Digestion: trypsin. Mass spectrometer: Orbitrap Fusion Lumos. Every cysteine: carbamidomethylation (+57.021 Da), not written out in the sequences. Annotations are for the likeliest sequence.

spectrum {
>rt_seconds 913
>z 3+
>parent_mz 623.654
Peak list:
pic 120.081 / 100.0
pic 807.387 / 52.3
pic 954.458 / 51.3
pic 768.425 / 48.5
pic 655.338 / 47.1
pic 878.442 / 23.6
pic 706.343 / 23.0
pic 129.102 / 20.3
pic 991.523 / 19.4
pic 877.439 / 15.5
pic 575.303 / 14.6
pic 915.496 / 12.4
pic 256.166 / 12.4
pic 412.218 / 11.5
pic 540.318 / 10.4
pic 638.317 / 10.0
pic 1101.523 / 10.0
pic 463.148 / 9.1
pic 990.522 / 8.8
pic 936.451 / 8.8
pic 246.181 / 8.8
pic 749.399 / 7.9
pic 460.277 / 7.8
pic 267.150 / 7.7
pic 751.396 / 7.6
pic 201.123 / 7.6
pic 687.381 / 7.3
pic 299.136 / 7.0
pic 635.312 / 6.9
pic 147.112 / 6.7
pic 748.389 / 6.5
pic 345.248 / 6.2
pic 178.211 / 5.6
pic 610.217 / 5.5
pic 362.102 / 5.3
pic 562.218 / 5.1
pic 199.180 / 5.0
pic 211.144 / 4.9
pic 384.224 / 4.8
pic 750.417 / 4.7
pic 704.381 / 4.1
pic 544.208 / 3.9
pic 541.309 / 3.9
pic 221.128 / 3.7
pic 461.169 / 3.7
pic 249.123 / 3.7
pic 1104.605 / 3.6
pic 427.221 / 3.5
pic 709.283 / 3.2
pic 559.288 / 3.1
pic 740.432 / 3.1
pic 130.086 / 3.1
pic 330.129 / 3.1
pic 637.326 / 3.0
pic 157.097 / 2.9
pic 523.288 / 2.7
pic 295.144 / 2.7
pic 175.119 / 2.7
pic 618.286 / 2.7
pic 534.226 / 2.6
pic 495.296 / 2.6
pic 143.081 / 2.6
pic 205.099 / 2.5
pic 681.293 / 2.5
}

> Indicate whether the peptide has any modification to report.
Modifications to report: none.

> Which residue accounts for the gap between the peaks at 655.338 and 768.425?
The observed gap, 113.087, agrees with the residue mass of leucine or isoleucine (L/I), 113.084.

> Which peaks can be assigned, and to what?
y1: 147.11
y2: 246.18
y3: 345.25
y4: 460.28
y5: 575.30
y6: 706.34
y7: 807.39
y8: 954.46
y9: 1101.52
b6: 655.34
b7: 768.43
b8: 915.50
y1-18: 129.10
y1-17: 130.09
y8-18: 936.45
b5-18: 523.29
b6-18: 637.33
b6-17: 638.32
b7-18: 750.42
b7-17: 751.40
a2: 201.12
a7: 740.43
internal-FT-28: 221.13
internal-FT: 249.12
internal-FF-28: 267.15
internal-FF: 295.14
internal-PSN: 299.14
internal-DDV: 330.13
internal-MDD: 362.10
internal-PSNI: 412.22
internal-MDDV: 461.17
internal-TMDD: 463.15
internal-PSNIF: 559.29
imm F: 120.08

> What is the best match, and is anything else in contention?
DLKPSNIFFTMDDVVK
Assignment confidence: 99%